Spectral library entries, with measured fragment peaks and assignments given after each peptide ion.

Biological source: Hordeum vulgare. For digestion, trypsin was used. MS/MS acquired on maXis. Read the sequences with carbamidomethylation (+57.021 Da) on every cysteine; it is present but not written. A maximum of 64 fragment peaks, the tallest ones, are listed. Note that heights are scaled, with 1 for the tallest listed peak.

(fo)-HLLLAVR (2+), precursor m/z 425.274
251.152 (0.024) [a_2]
257.163 (0.074) [y_2-NH3]
261.137 (0.139) [b_2-H2O]
274.190 (0.040) [y_2]
279.147 (0.298) [b_2]
284.198 (0.024) [internal LAV]
298.215 (0.140) [internal LLA]
310.188 (0.026)
322.251 (0.015)
325.193 (0.010)
328.200 (0.163) [y_3-NH3]
340.262 (0.049) [internal LLL]
345.226 (0.271) [y_3]
350.246 (0.025)
364.236 (0.040) [a_3]
369.288 (0.027)
374.220 (0.045) [b_3-H2O]
383.304 (0.010)
392.232 (0.078) [b_3]
397.283 (0.030) [internal LLAV]
411.277 (0.015)
411.298 (0.039) [internal LLLA]
416.266 (0.080) [precursor-H2O(2+)]
421.281 (0.038)
441.286 (0.077) [y_4-NH3]
458.312 (0.574) [y_4]
487.306 (0.055) [b_4-H2O]
505.316 (0.022) [b_4]
536.351 (0.018)
554.370 (0.044) [y_5-NH3]
558.344 (0.064) [b_5-H2O]
571.397 (1.000) [y_5]
581.379 (0.018)
667.455 (0.012) [y_6-NH3]
684.482 (0.346) [y_6]
694.466 (0.094)
ID confidence: 0.90

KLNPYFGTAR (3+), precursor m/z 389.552
261.123 (0.057) [internal PY]
262.145 (0.044)
278.149 (0.036)
283.172 (0.033)
288.135 (0.081) [internal FGT-H2O]
292.183 (0.039)
294.680 (0.053)
295.123 (0.036)
295.216 (0.034)
299.140 (0.060)
303.178 (0.034)
305.182 (0.058)
306.149 (0.081) [internal FGT]
311.210 (0.123)
311.245 (0.078)
312.174 (0.032)
313.133 (0.036)
321.191 (0.059)
321.212 (0.036)
325.160 (0.090)
325.186 (0.063) [internal LNP]
329.146 (0.031)
331.177 (0.051)
338.221 (0.125) [b_3-H2O]
338.256 (0.143)
339.204 (0.209) [b_3-NH3]
339.243 (0.067)
342.193 (0.054)
347.203 (0.104) [y_3]
356.232 (0.199) [b_3]
357.142 (0.031)
359.173 (0.047)
360.202 (0.035)
369.191 (0.076)
375.167 (0.034) [internal NPY]
375.241 (0.041)
376.193 (0.045)
377.257 (0.032)
386.210 (0.241)
387.241 (0.076)
391.272 (0.038)
404.229 (1.000) [y_4]
415.228 (0.046)
419.233 (0.065)
425.291 (0.073) [a_4]
435.266 (0.231)
450.274 (0.037)
453.285 (0.398) [b_4]
456.266 (0.031)
458.236 (0.032)
468.208 (0.037)
472.231 (0.041)
489.251 (0.030)
501.318 (0.077)
507.269 (0.041)
515.268 (0.052)
531.328 (0.069)
533.278 (0.219)
551.297 (0.931) [y_5]
561.279 (0.039)
588.352 (0.056) [a_5]
599.328 (0.045) [b_5-NH3]
616.350 (0.141) [b_5]
714.357 (0.030) [y_6]
ID confidence: 0.98